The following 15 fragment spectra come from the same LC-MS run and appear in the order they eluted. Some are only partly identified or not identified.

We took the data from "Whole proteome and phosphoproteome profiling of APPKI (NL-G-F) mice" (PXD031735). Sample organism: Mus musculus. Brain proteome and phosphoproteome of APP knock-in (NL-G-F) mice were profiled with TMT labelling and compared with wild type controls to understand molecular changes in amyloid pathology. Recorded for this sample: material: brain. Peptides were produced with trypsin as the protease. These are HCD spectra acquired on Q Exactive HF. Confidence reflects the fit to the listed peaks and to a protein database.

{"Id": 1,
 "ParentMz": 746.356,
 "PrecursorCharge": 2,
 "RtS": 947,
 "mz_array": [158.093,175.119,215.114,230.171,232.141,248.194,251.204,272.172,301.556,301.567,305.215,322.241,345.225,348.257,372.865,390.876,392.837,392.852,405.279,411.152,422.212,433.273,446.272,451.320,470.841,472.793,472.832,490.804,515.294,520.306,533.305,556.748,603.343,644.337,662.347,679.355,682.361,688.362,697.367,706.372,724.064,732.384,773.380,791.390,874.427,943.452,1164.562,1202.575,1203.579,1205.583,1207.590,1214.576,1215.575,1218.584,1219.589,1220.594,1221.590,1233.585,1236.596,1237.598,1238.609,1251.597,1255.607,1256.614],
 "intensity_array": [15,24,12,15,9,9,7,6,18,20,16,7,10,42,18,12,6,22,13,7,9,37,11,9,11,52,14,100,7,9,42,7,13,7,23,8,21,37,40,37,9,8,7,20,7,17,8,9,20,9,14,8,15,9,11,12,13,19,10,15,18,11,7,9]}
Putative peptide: [+304.2071]-QST[+79.9663]EESTIGR
Certainty: confident
Could also be: none
Residues whose order the peaks leave open: none
Fragment matches:
- y1 +R, 175.12
- y2 +G, 232.14
- y3 +I, 345.23
- y4 +T, 446.27
- y5 +S, 533.31
- y6 +E, 662.35
- y7 +E, 791.39
- b1 +[+304.2071]-Q, 433.27
- b2 +S, 520.31
- y1-NH3, 158.09
- y2-NH3, 215.11
- y5-H2O, 515.29
- y6-H2O, 644.34
- y7-H2O, 773.38
- y8-H3PO4, 874.43
- b3-H3PO4, 603.34
- b4-H3PO4, 732.38
- a1, 405.28
- precursor-H3PO4++, 697.37
- tag ion, 305.22

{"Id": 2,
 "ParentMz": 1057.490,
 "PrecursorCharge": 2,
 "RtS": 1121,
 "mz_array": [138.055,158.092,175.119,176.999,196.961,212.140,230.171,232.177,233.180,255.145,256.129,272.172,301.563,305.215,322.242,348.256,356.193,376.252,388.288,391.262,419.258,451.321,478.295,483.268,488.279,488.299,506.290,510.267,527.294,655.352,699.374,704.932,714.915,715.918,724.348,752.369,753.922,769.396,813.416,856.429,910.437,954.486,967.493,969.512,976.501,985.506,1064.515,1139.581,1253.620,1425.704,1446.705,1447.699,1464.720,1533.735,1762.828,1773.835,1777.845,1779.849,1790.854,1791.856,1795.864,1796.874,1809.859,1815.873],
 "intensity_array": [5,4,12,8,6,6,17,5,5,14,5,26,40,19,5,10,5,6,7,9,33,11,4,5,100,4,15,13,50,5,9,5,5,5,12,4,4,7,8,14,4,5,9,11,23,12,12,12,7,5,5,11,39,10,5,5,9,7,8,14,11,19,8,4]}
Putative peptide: [+304.2071]-NS[+79.9663]PNNM[+15.9949]SLSNQPGTPR
Certainty: fairly confident
Could also be: [+304.2071]-NSPNNM[+15.9949]S[+79.9663]LSNQPGTPR [doubtful]
Residues whose order the peaks leave open: S2-S7, P12-T14
Fragment matches under the best match:
- y1 +R, 175.12
- y2 +P, 272.17
- y5 +PGT, 527.29
- y6 +Q, 655.35
- y7 +N, 769.40
- y8 +S, 856.43
- y9 +L, 969.51
- b1 +[+304.2071]-N, 419.26
- y1-NH3, 158.09
- y2-NH3, 255.15
- y3-NH3, 356.19
- y5-NH3, 510.27
- y7-NH3, 752.37
- y11-CH4SO, 1139.58
- y12-CH4SO, 1253.62
- y14-CH4SO, 1464.72
- b2-H3PO4, 488.28
- b4-H3PO4, 699.37
- b5-H3PO4, 813.42
- a1, 391.26
- int. PGT, 256.13
- tag ion, 305.22

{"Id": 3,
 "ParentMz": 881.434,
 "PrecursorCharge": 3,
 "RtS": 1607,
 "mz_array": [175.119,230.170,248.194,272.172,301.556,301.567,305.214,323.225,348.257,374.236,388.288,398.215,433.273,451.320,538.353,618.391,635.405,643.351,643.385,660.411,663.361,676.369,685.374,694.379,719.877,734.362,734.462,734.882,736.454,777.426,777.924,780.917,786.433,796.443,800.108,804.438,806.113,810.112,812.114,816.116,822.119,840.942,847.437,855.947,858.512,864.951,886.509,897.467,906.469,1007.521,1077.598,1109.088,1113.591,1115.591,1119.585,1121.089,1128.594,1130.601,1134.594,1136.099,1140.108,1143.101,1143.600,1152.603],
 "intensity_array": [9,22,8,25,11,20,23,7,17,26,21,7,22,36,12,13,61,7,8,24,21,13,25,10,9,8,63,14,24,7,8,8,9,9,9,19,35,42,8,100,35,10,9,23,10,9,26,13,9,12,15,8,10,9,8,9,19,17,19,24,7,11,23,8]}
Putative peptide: [+304.2071]-QARPESS[+79.9663]SRGGS[+79.9663]LETPSK[+304.2071]
Certainty: doubtful
Could also be: [+304.2071]-QARPES[+79.9663]SSRGGS[+79.9663]LETPSK[+304.2071] [doubtful]; [+304.2071]-QARPESSS[+79.9663]RGGS[+79.9663]LETPSK[+304.2071] [doubtful]; [+304.2071]-QARPESS[+79.9663]SRGGSLET[+79.9663]PSK[+304.2071] [doubtful]
Fragment matches under the best match:
- y1 +K[+304.2071], 451.32
- y2 +S, 538.35
- y3 +P, 635.41
- y4 +T, 736.45
- b1 +[+304.2071]-Q, 433.27
- b3 +AR, 660.41
- b5 +PE, 886.51
- b3-NH3, 643.39
- b9-H3PO4++, 643.35
- a5, 858.51
- tag ion, 305.21

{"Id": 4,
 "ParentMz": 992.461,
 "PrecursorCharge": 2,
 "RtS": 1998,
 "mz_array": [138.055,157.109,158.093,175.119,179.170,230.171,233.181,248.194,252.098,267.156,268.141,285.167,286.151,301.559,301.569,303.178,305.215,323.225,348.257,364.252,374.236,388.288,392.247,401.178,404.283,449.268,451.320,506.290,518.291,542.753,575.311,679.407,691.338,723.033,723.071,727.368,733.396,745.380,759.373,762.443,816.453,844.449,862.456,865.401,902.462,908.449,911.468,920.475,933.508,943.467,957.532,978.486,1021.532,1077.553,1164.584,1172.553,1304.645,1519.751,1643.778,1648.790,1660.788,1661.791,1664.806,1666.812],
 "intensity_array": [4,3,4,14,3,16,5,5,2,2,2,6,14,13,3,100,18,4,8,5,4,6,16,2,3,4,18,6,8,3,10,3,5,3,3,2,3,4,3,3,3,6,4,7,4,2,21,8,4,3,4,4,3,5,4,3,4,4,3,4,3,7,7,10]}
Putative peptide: [+304.2071]-SGS[+79.9663]GM[+15.9949]SVISSSSVDQR
Certainty: fairly confident
Could also be: none
Residues whose order the peaks leave open: S3-M5, S11-D14
Fragment matches:
- y1 +R, 175.12
- y2 +Q, 303.18
- y6, 691.34
- y8 +SS, 865.40
- y9 +I, 978.49
- y10 +V, 1077.55
- y11 +S, 1164.58
- b1 +[+304.2071]-S, 392.25
- b2 +G, 449.27
- y1-H2O, 157.11
- y1-NH3, 158.09
- y2-H2O, 285.17
- y2-NH3, 286.15
- y3-NH3, 401.18
- y13-CH4SO, 1304.65
- b3-H3PO4, 518.29
- b4-H3PO4, 575.31
- b7-H3PO4, 908.45
- b8-H3PO4, 1021.53
- a1, 364.25
- precursor-H3PO4++, 943.47
- tag ion, 305.22

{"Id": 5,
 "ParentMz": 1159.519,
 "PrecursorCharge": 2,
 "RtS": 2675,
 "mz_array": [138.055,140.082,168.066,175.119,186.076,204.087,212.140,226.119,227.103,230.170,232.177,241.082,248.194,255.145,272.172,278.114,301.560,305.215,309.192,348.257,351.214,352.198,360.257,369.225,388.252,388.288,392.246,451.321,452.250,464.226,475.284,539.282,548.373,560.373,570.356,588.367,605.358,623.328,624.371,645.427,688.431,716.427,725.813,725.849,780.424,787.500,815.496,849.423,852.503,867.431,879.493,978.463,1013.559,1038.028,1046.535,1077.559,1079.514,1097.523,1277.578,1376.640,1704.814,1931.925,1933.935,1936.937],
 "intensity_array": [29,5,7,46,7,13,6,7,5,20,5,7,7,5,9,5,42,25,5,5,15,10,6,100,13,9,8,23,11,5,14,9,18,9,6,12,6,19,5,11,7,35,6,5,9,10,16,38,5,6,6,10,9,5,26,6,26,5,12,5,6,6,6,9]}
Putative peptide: [+304.2071]-M[+15.9949]SLQVM[+15.9949]DTEPEGQS[+79.9663]PPR
Certainty: confident
Could also be: none
Residues whose order the peaks leave open: L3-Q4, M6-S14
Fragment matches:
- y1 +R, 175.12
- y2 +P, 272.17
- y3 +P, 369.23
- b1 +[+304.2071]-M[+15.9949], 452.25
- b2 +S, 539.28
- b4 +LQ, 780.42
- b5 +V, 879.49
- y2-NH3, 255.15
- y3-H2O, 351.21
- y3-NH3, 352.20
- y6-H3PO4, 623.33
- y8-H3PO4, 849.42
- y9-H3PO4, 978.46
- y10-H3PO4, 1079.51
- b2-CH4SO, 475.28
- b3-CH4SO, 588.37
- b4-CH4SO, 716.43
- b5-CH4SO, 815.50
- b7-CH4SO, 1077.56
- a3, 624.37
- tag ion, 305.22

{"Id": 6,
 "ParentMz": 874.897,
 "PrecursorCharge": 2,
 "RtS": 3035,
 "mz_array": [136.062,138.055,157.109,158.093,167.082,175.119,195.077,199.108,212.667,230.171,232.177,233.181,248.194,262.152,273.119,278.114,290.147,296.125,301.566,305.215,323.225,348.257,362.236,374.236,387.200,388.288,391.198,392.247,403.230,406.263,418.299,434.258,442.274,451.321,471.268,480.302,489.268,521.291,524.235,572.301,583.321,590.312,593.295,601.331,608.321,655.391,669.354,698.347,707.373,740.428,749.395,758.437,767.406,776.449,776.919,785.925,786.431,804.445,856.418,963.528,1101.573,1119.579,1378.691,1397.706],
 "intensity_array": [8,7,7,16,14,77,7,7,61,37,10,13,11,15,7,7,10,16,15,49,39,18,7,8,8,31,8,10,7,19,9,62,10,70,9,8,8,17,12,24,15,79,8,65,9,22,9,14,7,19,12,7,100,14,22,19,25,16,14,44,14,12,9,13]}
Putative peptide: [+304.2071]-ESS[+79.9663]PVPS[+79.9663]PTLDR
Certainty: confident
Could also be: none
Residues whose order the peaks leave open: S3-S7, P8-T9
Fragment matches:
- y1 +R, 175.12
- y2 +D, 290.15
- y3 +L, 403.23
- y5 +PT, 601.33
- b1 +[+304.2071]-E, 434.26
- b2 +S, 521.29
- y1-H2O, 157.11
- y1-NH3, 158.09
- y2-NH3, 273.12
- y5-H2O, 583.32
- y7-H3PO4, 767.41
- y9-H3PO4, 963.53
- b3-H3PO4, 590.31
- b5-H3PO4, 786.43
- a1, 406.26
- int. PT, 199.11
- tag ion, 305.22

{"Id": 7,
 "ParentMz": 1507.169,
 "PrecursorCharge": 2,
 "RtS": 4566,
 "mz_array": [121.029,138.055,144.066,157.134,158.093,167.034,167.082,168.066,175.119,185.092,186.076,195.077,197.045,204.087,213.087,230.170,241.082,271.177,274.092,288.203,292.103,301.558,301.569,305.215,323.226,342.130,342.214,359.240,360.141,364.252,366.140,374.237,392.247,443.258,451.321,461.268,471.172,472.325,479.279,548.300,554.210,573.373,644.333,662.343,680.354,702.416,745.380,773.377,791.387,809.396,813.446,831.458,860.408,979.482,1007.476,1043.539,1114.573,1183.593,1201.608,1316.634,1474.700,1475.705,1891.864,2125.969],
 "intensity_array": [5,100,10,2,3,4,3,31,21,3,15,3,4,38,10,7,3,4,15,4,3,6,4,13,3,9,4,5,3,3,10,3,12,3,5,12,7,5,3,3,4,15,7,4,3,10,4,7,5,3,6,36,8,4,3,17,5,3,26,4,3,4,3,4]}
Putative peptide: [+304.2071]-SSSNES[+79.9663]FSSNQSADSAPDEETLALR
Certainty: tentative
Could also be: [+304.2071]-SSSNESFS[+79.9663]SNQSADSAPDEETLALR [doubtful]; [+304.2071]-SSSNESFSS[+79.9663]NQSADSAPDEETLALR [doubtful]
Fragment matches under the best match:
- y1 +R, 175.12
- y2 +L, 288.20
- y3 +A, 359.24
- y4 +L, 472.33
- y5 +T, 573.37
- y6 +E, 702.42
- y7 +E, 831.46
- y9 +PD, 1043.54
- y10 +A, 1114.57
- y11 +S, 1201.61
- y12 +D, 1316.63
- y14 +SA, 1474.70
- b1 +[+304.2071]-S, 392.25
- b2 +S, 479.28
- b4 +SN, 680.35
- b5 +E, 809.40
- y1-NH3, 158.09
- y2-NH3, 271.18
- y3-NH3, 342.21
- y7-H2O, 813.45
- y11-H2O, 1183.59
- b2-H2O, 461.27
- b3-H2O, 548.30
- b4-H2O, 662.34
- b5-H2O, 791.39
- a1, 364.25
- int. PDE, 342.13
- int. EET, 360.14
- int. PDEE, 471.17
- tag ion, 305.22
- y14 isotope, 1475.71

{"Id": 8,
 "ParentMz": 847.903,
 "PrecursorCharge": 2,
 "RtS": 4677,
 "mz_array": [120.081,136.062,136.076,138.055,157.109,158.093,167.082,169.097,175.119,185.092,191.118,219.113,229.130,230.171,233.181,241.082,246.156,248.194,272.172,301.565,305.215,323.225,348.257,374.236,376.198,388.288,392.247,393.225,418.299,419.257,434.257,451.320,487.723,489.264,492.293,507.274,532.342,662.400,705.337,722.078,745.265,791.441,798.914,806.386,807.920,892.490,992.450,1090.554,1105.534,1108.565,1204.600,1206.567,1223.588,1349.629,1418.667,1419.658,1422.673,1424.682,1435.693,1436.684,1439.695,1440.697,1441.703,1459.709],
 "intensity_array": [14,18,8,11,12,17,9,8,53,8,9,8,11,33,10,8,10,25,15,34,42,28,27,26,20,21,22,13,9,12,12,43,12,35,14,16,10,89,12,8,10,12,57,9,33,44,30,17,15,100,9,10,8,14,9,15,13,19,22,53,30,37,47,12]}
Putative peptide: [+304.2071]-S[+79.9663]DSETEGLVFAR
Certainty: fairly confident
Could also be: [+304.2071]-SDS[+79.9663]ETEGLVFAR [doubtful]
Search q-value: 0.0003 | Residues whose order the peaks leave open: S3-E4, G7-L8
Fragment matches under the best match:
- y1 +R, 175.12
- y2 +A, 246.16
- y3 +F, 393.23
- y4 +V, 492.29
- y6 +GL, 662.40
- y7 +E, 791.44
- y8 +T, 892.49
- y10 +SE, 1108.57
- y11 +D, 1223.59
- y1-H2O, 157.11
- y1-NH3, 158.09
- y2-NH3, 229.13
- y3-NH3, 376.20
- y10-H2O, 1090.55
- y11-NH3, 1206.57
- b2-H3PO4, 489.26
- b4-H3PO4, 705.34
- b5-H3PO4, 806.39
- b7-H3PO4, 992.45
- b8-H3PO4, 1105.53
- b9-H3PO4, 1204.60
- precursor-H3PO4++, 798.91
- int. FA-CO, 191.12
- int. FA, 219.11
- imm(F), 120.08
- tag ion, 305.22

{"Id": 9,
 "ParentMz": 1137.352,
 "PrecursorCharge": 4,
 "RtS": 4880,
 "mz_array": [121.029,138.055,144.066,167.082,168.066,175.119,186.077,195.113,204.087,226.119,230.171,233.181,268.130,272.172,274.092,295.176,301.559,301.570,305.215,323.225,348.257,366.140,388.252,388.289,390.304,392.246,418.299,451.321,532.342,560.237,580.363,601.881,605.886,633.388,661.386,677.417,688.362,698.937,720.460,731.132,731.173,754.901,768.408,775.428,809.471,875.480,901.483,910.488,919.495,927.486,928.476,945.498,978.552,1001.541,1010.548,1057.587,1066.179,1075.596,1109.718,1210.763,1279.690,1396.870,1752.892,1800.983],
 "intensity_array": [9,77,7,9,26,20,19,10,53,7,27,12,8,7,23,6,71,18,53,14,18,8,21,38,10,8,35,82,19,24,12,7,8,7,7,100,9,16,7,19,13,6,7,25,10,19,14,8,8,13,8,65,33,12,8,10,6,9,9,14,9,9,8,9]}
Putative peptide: [+304.2071]-LNENST[+79.9663]PEK[+304.2071]TDVTPSTTSPPSYDSVTK[+304.2071]PEK[+304.2071]
Certainty: tentative
Could also be: [+304.2071]-LNENS[+79.9663]TPEK[+304.2071]TDVTPSTTSPPSYDSVTK[+304.2071]PEK[+304.2071] [doubtful]
Fragment matches under the best match:
- y1 +K[+304.2071], 451.32
- y2 +E, 580.36
- y3 +P, 677.42
- y4 +K[+304.2071], 1109.72
- y5 +T, 1210.76
- y5++, 605.89
- y7 +SV, 1396.87
- y7++, 698.94
- y12++, 978.55
- b1 +[+304.2071]-L, 418.30
- b2 +N, 532.34
- b3 +E, 661.39
- b4 +N, 775.43
- b6-H3PO4, 945.50
- b11-H3PO4++, 910.49
- b13-H3PO4++, 1010.55
- a1, 390.30
- a3, 633.39
- int. PPSYD, 560.24
- int. SVTK[+304.2071], 720.46
- int. PEK[+304.2071]TD, 875.48
- tag ion, 305.22

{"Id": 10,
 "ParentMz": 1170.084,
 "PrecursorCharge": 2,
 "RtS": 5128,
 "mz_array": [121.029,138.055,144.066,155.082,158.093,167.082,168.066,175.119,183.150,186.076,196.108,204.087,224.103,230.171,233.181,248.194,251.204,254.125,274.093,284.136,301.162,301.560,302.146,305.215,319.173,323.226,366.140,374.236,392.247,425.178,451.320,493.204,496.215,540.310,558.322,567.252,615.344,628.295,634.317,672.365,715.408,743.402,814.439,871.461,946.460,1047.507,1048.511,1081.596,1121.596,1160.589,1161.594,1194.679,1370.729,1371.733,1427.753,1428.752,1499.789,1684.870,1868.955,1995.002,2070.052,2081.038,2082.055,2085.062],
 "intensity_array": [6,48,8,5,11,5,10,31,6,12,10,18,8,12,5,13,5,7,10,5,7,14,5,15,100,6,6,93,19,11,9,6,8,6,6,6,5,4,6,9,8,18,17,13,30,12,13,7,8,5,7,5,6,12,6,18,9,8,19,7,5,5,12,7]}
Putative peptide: [+304.2071]-SPS[+79.9663]GGAAGPLLTPSQSLDGSR
Certainty: leaning
Could also be: [+304.2071]-S[+79.9663]PSGGAAGPLLTPSQSLDGSR [doubtful]
Fragment matches under the best match:
- y1 +R, 175.12
- y3 +GS, 319.17
- y6 +SLD, 634.32
- y9 +PSQ, 946.46
- y10 +T, 1047.51
- y11 +L, 1160.59
- y13 +PL, 1370.73
- y14 +G, 1427.75
- b1 +[+304.2071]-S, 392.25
- y1-NH3, 158.09
- y3-H2O, 301.16
- y3-NH3, 302.15
- b3-H3PO4, 558.32
- b4-H3PO4, 615.34
- b5-H3PO4, 672.37
- b6-H3PO4, 743.40
- b7-H3PO4, 814.44
- b8-H3PO4, 871.46
- b10-H3PO4, 1081.60
- b11-H3PO4, 1194.68
- int. PSQSLD, 628.30
- tag ion, 305.22
- y10 isotope, 1048.51

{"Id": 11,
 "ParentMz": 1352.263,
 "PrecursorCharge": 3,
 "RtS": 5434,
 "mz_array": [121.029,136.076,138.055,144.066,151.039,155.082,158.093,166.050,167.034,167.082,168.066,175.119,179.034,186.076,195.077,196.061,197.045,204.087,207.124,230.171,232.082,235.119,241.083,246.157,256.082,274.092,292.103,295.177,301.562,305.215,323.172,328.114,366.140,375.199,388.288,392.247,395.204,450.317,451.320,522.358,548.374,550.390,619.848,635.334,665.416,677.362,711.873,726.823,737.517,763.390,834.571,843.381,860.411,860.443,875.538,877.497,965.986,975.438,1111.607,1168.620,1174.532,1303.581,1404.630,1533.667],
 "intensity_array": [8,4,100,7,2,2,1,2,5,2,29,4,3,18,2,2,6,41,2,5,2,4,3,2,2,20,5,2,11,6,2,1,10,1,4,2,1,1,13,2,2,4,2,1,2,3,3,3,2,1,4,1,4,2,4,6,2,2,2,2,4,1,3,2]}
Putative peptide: [+304.2071]-K[+304.2071]QEEDDS[+79.9663]LSDAGTYT[+79.9663]IETEAQDQEVEEAR
Certainty: doubtful
Could also be: [+304.2071]-K[+304.2071]QEEDDS[+79.9663]LSDAGT[+79.9663]YTIETEAQDQEVEEAR [doubtful]; [+304.2071]-K[+304.2071]QEEDDS[+79.9663]LSDAGTY[+79.9663]TIETEAQDQEVEEAR [doubtful]; [+304.2071]-K[+304.2071]QEEDDS[+79.9663]LS[+79.9663]DAGTYTIETEAQDQEVEEAR [doubtful]
Fragment matches under the best match:
- y1 +R, 175.12
- y2 +A, 246.16
- y3 +E, 375.20
- y7, 860.41
- y8 +D, 975.44
- y10 +AQ, 1174.53
- y11 +E, 1303.58
- y12 +T, 1404.63
- y13 +E, 1533.67
- b1 +[+304.2071]-K[+304.2071], 737.52
- b5++, 619.85
- b6++ +D, 677.36
- y1-NH3, 158.09
- y7-NH3, 843.38
- b7-H3PO4++, 711.87
- imm(Y), 136.08
- tag ion, 305.22

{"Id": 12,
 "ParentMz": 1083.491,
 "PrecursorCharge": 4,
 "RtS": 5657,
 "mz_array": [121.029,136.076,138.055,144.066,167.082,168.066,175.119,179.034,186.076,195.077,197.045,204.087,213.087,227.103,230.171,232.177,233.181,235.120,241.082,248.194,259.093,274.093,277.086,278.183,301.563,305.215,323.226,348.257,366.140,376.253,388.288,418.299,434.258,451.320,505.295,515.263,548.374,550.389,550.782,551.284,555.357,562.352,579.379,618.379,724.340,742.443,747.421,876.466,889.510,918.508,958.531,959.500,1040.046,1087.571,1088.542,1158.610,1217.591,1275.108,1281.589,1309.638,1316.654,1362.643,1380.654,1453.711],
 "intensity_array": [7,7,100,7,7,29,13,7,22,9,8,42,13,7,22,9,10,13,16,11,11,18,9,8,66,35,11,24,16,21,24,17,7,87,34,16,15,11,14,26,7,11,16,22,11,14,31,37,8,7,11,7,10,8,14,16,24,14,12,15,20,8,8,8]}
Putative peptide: [+304.2071]-AELEEM[+15.9949]EEVHPS[+79.9663]DEEEEETK[+304.2071]AES[+79.9663]FYQK[+304.2071]
Certainty: fairly confident
Could also be: [+304.2071]-AELEEM[+15.9949]EEVHPSDEEEEET[+79.9663]K[+304.2071]AES[+79.9663]FYQK[+304.2071] [doubtful]
Residues whose order the peaks leave open: M6-E8, H10-S23
Fragment matches under the best match:
- y1 +K[+304.2071], 451.32
- y2 +Q, 579.38
- y3 +Y, 742.44
- y4 +F, 889.51
- b1 +[+304.2071]-A, 376.25
- b2 +E, 505.30
- b3 +L, 618.38
- b4 +E, 747.42
- b5 +E, 876.47
- b8 +M[+15.9949]EE, 1281.59
- b9 +V, 1380.65
- y2-NH3, 562.35
- y5-H3PO4, 958.53
- y6-H3PO4, 1087.57
- y7-H3PO4, 1158.61
- y12-H3PO4++, 1040.05
- b6-CH4SO, 959.50
- b7-CH4SO, 1088.54
- b8-CH4SO, 1217.59
- b9-CH4SO, 1316.65
- b9-H2O, 1362.64
- b10-CH4SO, 1453.71
- a1, 348.26
- imm(Y), 136.08
- tag ion, 305.22

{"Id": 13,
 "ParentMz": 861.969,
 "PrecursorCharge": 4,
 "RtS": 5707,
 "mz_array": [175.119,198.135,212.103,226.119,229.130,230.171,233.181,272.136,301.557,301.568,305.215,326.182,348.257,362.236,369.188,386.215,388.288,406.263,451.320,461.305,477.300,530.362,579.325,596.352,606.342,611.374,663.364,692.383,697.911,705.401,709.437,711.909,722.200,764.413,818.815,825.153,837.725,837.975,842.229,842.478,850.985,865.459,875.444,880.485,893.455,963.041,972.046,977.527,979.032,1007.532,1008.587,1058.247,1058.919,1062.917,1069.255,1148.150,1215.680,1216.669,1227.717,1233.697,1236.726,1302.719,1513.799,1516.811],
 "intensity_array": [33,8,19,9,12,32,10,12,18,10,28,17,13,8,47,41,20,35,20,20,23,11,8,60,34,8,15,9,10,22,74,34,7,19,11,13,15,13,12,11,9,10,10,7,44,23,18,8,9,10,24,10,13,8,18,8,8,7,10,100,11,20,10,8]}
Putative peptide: [+304.2071]-TAEGTEPK[+304.2071]PQGAIRS[+79.9663]PQGLELPLPNR
Certainty: confident
Could also be: none
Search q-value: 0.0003 | Residues whose order the peaks leave open: P7-K8, P9-S15, P16-Q17, G18-E20, P22-L23, P24-N25
Fragment matches:
- y1 +R, 175.12
- y3 +PN, 386.22
- y5 +PL, 596.35
- y6 +L, 709.44
- y9 +GLE, 1008.59
- y11 +PQ, 1233.70
- b1 +[+304.2071]-T, 406.26
- b2 +A, 477.30
- b3 +E, 606.34
- b4 +G, 663.36
- b5 +T, 764.41
- b6 +E, 893.46
- b8++ +PK[+304.2071], 711.91
- y2-NH3, 272.14
- y3-NH3, 369.19
- y5-NH3, 579.33
- y11-H2O, 1215.68
- y11-NH3, 1216.67
- y12-H3PO4, 1302.72
- y18-H3PO4++, 963.04
- y20-H3PO4++, 1227.72
- b6-H2O, 875.44
- a6, 865.46
- int. PN, 212.10
- int. PQ, 226.12
- int. PK[+304.2071], 530.36
- tag ion, 305.22

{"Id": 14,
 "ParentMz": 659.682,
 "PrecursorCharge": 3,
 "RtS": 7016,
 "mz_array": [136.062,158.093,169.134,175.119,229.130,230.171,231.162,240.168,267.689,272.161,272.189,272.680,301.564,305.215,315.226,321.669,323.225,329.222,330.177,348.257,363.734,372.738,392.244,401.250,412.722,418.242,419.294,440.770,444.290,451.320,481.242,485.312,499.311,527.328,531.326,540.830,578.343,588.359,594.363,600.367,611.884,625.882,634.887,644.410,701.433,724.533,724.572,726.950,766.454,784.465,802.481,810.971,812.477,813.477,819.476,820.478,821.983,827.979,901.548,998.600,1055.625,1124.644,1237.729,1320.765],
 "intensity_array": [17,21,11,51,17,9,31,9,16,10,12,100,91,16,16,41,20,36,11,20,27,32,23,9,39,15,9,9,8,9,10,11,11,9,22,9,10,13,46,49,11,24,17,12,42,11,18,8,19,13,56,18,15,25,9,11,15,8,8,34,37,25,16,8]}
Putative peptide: [+304.2071]-RT[+79.9663]LS[+79.9663]GPVTGLLATAR
Certainty: confident
Could also be: none
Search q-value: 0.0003 | Residues whose order the peaks leave open: L3-S4, A12-A14
Fragment matches:
- y1 +R, 175.12
- y4 +ATA, 418.24
- y5 +L, 531.33
- y6 +L, 644.41
- y7 +G, 701.43
- y8 +T, 802.48
- y9 +V, 901.55
- y10 +P, 998.60
- y11 +G, 1055.63
- b1++ +[+304.2071]-R, 231.16
- b2++ +T[+79.9663], 321.67
- y1-NH3, 158.09
- y2-NH3, 229.13
- y3-NH3, 330.18
- y8-H2O, 784.47
- y12-H3PO4, 1124.64
- y13-H3PO4, 1237.73
- b2-H3PO4++, 272.68
- b3-H3PO4++, 329.22
- b4-H3PO4++, 412.72
- int. TGL, 272.16
- tag ion, 305.22

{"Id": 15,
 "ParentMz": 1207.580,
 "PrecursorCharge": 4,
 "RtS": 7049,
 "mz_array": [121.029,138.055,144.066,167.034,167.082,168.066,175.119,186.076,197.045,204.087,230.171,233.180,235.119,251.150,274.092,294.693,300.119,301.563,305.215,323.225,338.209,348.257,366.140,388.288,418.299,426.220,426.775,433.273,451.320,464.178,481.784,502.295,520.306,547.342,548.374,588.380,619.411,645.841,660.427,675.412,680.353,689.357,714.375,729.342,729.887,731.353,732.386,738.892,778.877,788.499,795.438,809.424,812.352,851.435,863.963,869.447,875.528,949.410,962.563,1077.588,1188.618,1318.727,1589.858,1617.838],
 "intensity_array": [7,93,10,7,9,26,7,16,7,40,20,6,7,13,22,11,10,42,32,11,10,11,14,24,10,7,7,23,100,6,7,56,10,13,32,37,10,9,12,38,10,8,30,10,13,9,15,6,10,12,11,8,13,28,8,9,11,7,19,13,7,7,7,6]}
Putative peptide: [+304.2071]-QS[+79.9663]PDHPTLGASVLHITENGPTEVDYS[+79.9663]PSDIQDSSLSHK[+304.2071]
Certainty: leaning
Could also be: [+304.2071]-QS[+79.9663]PDHPTLGASVLHIT[+79.9663]ENGPTEVDYSPSDIQDSSLSHK[+304.2071] [doubtful]; [+304.2071]-QS[+79.9663]PDHPTLGASVLHITENGPT[+79.9663]EVDYSPSDIQDSSLSHK[+304.2071] [doubtful]; [+304.2071]-QS[+79.9663]PDHPTLGASVLHITENGPTEVDY[+79.9663]SPSDIQDSSLSHK[+304.2071] [doubtful]
Fragment matches under the best match:
- y1 +K[+304.2071], 451.32
- y2 +H, 588.38
- y2++, 294.69
- y3 +S, 675.41
- y3++, 338.21
- y4 +L, 788.50
- y5 +S, 875.53
- y6 +S, 962.56
- y6++, 481.78
- y7 +D, 1077.59
- y9 +IQ, 1318.73
- y12 +PSD, 1617.84
- y12++, 809.42
- b1 +[+304.2071]-Q, 433.27
- b4 +S[+79.9663]PD, 812.35
- b5 +H, 949.41
- b16+++, 680.35
- y8-NH3, 1188.62
- b2-H3PO4, 502.30
- b4-H3PO4, 714.38
- b5-H3PO4, 851.44
- b5-H3PO4++, 426.22
- b10-H3PO4++, 645.84
- b11-H3PO4++, 689.36
- b11-H2O++, 729.34
- b12-H3PO4++, 738.89
- b12-H2O++, 778.88
- b13-H3PO4, 1589.86
- b13-H3PO4++, 795.44
- b14-H3PO4++, 863.96
- int. HP, 235.12
- int. LH, 251.15
- int. PSD, 300.12
- tag ion, 305.22